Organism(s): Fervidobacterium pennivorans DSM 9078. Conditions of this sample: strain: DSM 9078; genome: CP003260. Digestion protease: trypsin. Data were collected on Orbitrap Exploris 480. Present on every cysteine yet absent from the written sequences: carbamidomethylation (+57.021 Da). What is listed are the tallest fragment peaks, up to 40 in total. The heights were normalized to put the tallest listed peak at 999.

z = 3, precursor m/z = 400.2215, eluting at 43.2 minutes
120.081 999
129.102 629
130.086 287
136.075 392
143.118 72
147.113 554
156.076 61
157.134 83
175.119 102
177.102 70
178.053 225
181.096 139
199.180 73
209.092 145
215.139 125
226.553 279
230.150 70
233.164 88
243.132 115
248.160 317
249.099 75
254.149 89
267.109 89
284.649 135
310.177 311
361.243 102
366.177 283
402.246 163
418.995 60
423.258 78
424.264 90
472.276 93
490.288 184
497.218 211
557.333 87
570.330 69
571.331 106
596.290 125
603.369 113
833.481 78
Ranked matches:
* VEHMVLEITK (99%)
Calculated monoisotopic mass: 1197.6427 Da; Precursor mass error: -0.1 ppm; Matched intensity: 41%; Source protein: Methyl-accepting chemotaxis protein (Ferpe_0433, H9UAN0); Taxon: Fervidobacterium pennivorans; Order taken from the database: V1-H3
Peaks accounted for:
* 129.102 = y1-H2O
* 130.086 = y1-NH3
* 147.113 = y1
* 230.150 = y2-H2O
* 248.160 = y2
* 361.243 = y3
* 366.177 = b3
* 472.276 = y4-H2O
* 490.288 = y4
* 497.218 = b4
* 596.290 = b5
* 603.369 = y5
* 833.481 = y7